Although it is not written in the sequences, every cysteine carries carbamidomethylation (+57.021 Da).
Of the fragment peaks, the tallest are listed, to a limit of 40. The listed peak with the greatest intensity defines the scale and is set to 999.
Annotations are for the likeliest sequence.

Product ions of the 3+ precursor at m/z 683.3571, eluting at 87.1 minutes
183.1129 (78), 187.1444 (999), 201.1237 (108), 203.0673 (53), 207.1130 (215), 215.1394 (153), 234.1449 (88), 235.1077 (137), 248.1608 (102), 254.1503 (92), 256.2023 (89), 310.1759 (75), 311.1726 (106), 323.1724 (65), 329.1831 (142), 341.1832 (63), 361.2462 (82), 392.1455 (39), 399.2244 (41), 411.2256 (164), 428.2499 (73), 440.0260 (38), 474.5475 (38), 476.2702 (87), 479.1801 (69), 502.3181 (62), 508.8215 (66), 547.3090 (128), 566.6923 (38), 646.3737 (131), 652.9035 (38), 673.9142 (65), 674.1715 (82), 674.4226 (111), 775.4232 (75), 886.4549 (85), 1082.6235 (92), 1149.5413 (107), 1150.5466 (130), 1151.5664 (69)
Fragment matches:
m/z 248.1608: y2 +TK
m/z 361.2462: y3 +L
m/z 476.2702: y4 +D
m/z 547.3090: y5 +A
m/z 646.3737: y6 +V
m/z 775.4232: y7 +E
m/z 201.1237: b2 +LS
m/z 329.1831: b3 +Q
m/z 428.2499: b4 +V
m/z 886.4549: y8-NH3
m/z 183.1129: b2-H2O
m/z 311.1726: b3-H2O
m/z 411.2256: b4-NH3
m/z 254.1503: internal-VPG
m/z 341.1832: internal-PGVS
m/z 399.2244: internal-VADL
Call: LSQVPGVSFTEQEVADLTK - confident, 99%
Chemical formula: C90H146N22O32
Precursor mass error: +1.0 ppm
Share of listed intensity explained: 35%
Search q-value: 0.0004
Measured neutral mass: 2047.049 Da
Cleavage: one end was not made by the enzyme
Order taken from the database: L1-S2, P5-Q12, T18-K19

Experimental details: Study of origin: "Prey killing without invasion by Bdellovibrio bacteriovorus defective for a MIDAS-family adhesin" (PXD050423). Urea denaturation, TCEP reduction, chloroacetamide alkylation, LysC and trypsin digestion, C18 stage-tip desalting; nanoLC (C18, 120 min gradient) on Q Exactive, DDA, HCD. Sample conditions: organism: Escherichia coli prey with Bdellovibrio bacteriovorus predator; strain: B. bacteriovorus HD100 Δbd0875 on E. coli S17-1; material: empty bdelloplasts enriched by Percoll gradient; genotype: predator deletion of bd0875 (MIDAS adhesin). Protease: trypsin. Instrument: Q Exactive; fragmentation: HCD.